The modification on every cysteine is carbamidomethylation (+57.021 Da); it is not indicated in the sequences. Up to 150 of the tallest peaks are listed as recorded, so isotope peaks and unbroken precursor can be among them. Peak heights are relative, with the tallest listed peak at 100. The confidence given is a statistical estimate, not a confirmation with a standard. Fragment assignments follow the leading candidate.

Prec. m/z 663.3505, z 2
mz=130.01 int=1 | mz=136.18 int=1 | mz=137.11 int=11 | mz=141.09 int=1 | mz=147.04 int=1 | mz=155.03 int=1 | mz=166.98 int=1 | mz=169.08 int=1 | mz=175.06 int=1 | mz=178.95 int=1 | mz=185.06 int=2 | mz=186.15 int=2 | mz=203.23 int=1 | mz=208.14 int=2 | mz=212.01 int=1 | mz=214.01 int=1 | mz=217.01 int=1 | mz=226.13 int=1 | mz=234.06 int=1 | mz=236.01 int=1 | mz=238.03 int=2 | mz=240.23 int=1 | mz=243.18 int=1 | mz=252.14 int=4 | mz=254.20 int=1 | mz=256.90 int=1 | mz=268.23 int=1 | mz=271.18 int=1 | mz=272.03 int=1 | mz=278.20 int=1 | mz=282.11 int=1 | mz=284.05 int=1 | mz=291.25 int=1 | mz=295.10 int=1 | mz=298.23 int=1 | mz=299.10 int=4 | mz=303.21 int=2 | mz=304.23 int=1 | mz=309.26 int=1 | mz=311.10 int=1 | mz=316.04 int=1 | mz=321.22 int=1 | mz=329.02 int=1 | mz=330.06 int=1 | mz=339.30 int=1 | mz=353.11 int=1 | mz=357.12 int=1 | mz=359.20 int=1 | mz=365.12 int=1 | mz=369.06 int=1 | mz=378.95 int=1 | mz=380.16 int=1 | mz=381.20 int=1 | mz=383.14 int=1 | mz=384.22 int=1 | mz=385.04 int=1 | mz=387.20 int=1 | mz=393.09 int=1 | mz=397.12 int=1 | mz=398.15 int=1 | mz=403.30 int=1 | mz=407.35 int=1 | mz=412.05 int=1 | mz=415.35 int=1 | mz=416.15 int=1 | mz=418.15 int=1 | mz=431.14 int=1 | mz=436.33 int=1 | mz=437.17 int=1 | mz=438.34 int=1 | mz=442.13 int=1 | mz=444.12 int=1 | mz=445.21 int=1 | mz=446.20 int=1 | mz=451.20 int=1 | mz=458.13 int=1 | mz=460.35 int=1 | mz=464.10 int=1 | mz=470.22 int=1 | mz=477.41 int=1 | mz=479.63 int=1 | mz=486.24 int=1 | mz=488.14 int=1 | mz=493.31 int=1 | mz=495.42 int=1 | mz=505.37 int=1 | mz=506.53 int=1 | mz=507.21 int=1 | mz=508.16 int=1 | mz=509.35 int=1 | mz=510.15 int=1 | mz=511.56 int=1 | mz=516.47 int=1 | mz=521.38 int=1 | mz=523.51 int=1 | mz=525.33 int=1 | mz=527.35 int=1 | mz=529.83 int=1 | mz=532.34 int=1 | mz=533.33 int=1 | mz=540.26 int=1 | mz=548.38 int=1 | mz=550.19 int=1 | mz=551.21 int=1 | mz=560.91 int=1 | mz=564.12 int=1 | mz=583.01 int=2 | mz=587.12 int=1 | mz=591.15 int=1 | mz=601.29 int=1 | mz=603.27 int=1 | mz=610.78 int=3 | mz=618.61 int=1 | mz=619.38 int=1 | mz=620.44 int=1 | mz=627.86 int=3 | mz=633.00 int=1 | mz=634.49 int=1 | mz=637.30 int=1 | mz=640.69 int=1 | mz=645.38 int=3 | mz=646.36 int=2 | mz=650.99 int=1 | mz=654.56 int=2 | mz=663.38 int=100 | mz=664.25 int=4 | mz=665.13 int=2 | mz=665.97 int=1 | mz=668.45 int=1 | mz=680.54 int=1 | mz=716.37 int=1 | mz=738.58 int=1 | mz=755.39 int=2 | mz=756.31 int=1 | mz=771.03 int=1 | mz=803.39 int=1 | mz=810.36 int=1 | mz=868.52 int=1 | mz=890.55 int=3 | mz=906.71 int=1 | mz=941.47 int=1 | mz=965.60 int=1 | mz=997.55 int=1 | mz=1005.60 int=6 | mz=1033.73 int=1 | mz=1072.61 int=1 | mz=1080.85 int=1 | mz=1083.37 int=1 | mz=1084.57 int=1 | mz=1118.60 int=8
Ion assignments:
y1 +K[+8.0142]	155.03
y2 +V	254.20
y4 +TM	486.24
y6 +ET	716.37
y7 +S	803.39
y8 +S	890.55
y9 +D	1005.60
y10 +L	1118.60
y11(2+) +K[+8.0142]	627.86
b2 +AK[+8.0142]	208.14
b3 +L	321.22
b4 +D	436.33
b9	941.47
b10 +M	1072.61
y1-H2O	137.11
b3-H2O	303.21
b5-H2O	505.37
a5	495.42
prec-H2O(2+)	654.56
Possible peptides: {"AK[+8.0142]LDSSETTMVK[+8.0142]": "very high, 99%"}
Modifications: a heavy SILAC label on K2 and a heavy SILAC label on K12
Theoretical neutral mass: 1324.6879 Da
Error: -1.1 ppm
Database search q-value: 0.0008
Order not shown by the fragments: E7-T8

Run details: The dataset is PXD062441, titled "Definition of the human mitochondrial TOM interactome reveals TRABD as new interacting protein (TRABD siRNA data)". The sample analysed here came from Homo sapiens. Proteins were proteolysed with trypsin. The fragmentation method was HCD, and the measurements were made on Orbitrap Ascend. Fragment masses are of low resolution, good to about 0.5 m/z.